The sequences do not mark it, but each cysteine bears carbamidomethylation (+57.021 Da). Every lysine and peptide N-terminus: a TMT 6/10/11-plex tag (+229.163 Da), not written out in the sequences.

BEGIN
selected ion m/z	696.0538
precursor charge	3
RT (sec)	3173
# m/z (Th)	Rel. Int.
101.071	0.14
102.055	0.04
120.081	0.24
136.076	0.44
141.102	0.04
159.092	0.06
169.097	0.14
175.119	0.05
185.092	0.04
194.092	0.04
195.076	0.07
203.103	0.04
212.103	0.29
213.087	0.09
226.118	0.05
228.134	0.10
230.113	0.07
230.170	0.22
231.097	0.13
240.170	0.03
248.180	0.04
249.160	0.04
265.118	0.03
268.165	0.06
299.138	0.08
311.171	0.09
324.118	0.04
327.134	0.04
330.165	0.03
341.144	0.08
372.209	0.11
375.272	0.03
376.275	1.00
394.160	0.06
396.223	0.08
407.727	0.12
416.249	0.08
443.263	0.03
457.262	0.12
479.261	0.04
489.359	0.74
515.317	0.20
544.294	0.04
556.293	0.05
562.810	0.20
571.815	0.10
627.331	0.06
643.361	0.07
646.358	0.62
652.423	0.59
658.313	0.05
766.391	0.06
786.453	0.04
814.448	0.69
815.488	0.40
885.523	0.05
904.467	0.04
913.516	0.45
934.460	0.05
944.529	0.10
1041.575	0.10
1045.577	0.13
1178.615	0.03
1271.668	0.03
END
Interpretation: WVMPAVQTEYYIK
How sure: confident, 99%
Alternative assignments: n/a
Mods: only the fixed ones
Calculated mass: 2085.1375 Da
Share of listed intensity explained: 78%
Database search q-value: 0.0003
Measured neutral mass: 2085.140 Da
Order not shown by the fragments: P4-A5
Fragment ions: 376.275 is y_1, 489.359 is y_2, 652.423 is y_3, 815.488 is y_4, 944.529 is y_5, 1045.577 is y_6, 416.249 is b_1, 515.317 is b_2, 646.358 is b_3, 814.448 is b_5, 913.516 is b_6, 1041.575 is b_7, 1271.668 is b_9, 786.453 is a_5, 885.523 is a_6, 141.102 is internal-PA-CO, 169.097 is internal-PA, 203.103 is internal-TE-CO, 212.103 is internal-QT-H2O, 213.087 is internal-TE-H2O, 228.134 is internal-VQ, 230.113 is internal-QT, 231.097 is internal-TE, 268.165 is internal-PAV, 299.138 is internal-YY-CO, 327.134 is internal-YY, 394.160 is internal-TEY, 396.223 is internal-PAVQ, 101.071 is Q immonium, 102.055 is E immonium, 136.076 is Y immonium, 159.092 is W immonium, 230.170 is whole tag
Probable second peptide in the scan: EANVFNFVYLPQEER [z=3] - 175.119 is y_1, 544.294 is b_3, 643.361 is b_4, 658.313 is y_5, 904.467 is b_6, 934.460 is y_7

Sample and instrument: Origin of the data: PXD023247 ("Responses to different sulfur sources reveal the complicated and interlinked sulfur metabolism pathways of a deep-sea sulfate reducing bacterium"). Origin (species): Oceanidesulfovibrio marinus. Conditions of this sample: run type: fraction series; strain: CS1; material: cells. The proteins underwent trypsin digestion. Fragmentation by HCD; spectra measured on Q Exactive Plus.